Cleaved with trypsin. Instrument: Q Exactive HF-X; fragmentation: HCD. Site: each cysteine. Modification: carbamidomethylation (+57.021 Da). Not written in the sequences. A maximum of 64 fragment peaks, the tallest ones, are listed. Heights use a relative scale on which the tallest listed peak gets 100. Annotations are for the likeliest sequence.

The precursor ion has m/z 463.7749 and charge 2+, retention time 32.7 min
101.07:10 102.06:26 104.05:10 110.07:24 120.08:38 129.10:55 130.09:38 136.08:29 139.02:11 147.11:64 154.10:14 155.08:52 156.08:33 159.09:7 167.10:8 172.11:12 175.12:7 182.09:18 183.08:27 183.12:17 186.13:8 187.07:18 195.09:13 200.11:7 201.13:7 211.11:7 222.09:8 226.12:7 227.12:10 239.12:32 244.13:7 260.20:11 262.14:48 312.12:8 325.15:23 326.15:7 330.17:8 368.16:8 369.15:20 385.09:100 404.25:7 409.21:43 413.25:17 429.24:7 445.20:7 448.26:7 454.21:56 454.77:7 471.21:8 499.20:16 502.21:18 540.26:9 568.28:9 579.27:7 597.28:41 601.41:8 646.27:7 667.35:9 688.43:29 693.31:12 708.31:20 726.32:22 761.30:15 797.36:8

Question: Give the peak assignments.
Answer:
y1 +K 147.11
y2 +L 260.20
y5 +LEV 601.41
y6 +S 688.43
y7^2+ +H 413.25
b2 +TH 239.12
b3 +S 326.15
b5 +LE 568.28
b6 +V 667.35
y1-H2O 129.10
y1-NH3 130.09
y7-H2O^2+ 404.25
p-H2O^2+ 454.77
internal-SLE 330.17
internal-SLEV 429.24
immonium E 102.06
immonium H 110.07

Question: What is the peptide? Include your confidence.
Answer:
1. THSLEVLK (0.99)
Likely also present: QAEGMFDK (2+), giving b2 200.11, y2 262.14, y3 409.21, y4 540.26, y5 597.28, y6 726.32, y7 797.36